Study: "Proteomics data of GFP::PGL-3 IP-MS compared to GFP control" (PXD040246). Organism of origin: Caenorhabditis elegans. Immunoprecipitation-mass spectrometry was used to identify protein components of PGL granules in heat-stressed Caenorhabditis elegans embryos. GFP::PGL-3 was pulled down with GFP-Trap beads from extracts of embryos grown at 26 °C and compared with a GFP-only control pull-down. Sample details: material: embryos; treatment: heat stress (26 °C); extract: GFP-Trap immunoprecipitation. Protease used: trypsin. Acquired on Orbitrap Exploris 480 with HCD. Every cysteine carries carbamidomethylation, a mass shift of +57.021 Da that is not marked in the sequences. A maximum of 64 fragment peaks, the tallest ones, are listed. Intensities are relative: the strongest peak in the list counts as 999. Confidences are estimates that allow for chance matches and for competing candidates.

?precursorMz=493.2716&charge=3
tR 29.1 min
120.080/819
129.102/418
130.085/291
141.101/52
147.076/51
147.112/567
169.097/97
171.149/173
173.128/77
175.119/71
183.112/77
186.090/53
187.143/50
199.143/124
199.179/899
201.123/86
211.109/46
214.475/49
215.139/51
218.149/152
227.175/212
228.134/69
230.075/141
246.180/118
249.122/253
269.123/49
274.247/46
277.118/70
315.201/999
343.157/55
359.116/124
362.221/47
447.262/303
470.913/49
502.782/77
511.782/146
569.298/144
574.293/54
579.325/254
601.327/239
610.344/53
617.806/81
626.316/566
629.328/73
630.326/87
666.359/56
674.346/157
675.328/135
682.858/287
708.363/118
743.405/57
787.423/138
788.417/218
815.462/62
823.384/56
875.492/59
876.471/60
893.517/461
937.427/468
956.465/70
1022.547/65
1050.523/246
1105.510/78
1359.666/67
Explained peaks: 147.112 [y1 +K], 218.149 [y2 +A], 315.201 [y3 +P], 893.517 [y8], 447.262 [y8 2+], 511.782 [y9 2+ +E], 569.298 [y10 2+ +D], 626.316 [y11 2+ +N], 682.858 [y12 2+ +L], 227.175 [b2 +IL], 129.102 [y1-H2O], 130.085 [y1-NH3], 201.123 [y2-NH3], 502.782 [y9-H2O 2+], 617.806 [y11-NH3 2+], 674.346 [y12-NH3 2+], 199.179 [a2], 141.101 [internal PA-CO], 169.097 [internal PA], 228.134 [internal LN], 230.075 [internal ND], 343.157 [internal LND], 359.116 [internal NDE], 579.325 [internal PPRLD]
Ranked matches:
1) ILNDEPPRLDPAK [0.99]
Modifications: none; Intensity explained: 58%; Species: Caenorhabditis elegans; Order not shown by the fragments: P6-D10